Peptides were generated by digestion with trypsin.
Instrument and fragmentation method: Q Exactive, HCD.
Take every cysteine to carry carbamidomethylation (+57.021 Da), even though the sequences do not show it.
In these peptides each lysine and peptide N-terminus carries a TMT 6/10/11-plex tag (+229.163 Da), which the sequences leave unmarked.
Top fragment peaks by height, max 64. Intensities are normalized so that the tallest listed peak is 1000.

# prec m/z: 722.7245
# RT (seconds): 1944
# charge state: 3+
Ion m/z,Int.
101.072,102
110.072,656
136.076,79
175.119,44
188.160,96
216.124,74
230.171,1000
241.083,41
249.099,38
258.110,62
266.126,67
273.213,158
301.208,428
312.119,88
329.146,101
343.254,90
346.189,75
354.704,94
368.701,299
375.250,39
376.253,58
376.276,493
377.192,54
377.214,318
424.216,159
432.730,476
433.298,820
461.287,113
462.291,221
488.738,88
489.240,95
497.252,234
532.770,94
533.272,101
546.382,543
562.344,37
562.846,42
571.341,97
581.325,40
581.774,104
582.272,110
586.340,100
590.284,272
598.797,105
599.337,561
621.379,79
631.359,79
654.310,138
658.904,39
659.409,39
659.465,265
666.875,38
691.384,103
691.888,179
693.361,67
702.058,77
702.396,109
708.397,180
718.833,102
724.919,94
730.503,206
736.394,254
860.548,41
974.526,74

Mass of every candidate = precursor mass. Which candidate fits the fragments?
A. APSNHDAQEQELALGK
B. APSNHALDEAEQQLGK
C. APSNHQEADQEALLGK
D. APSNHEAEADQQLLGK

C, which is APSNHQEADQEALLGK.

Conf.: confident
Identified fragments: intact tag 230.171, y2 433.298, imm H 110.072, b4 599.337, y3 546.382, y1 376.276, b6(2+) 432.730, b1 301.208, b5(2+) 368.701, b9(2+) 590.284, y4 659.465, b5 736.394, b7(2+) 497.252, y5 730.503, a5 708.397, b6-NH3(2+) 424.216, a1 273.213, b10(2+) 654.310, b9-NH3(2+)+i 582.272, b9-NH3(2+) 581.774, b11(2+) 718.833, imm Q 101.072, b8(2+)+i 533.272, QEA internal 329.146, a4 571.341, b7-NH3(2+)+i 489.240, b8(2+) 532.770, b7-NH3(2+) 488.738, HQ internal 266.126, QE internal 258.110, b4-H2O 581.325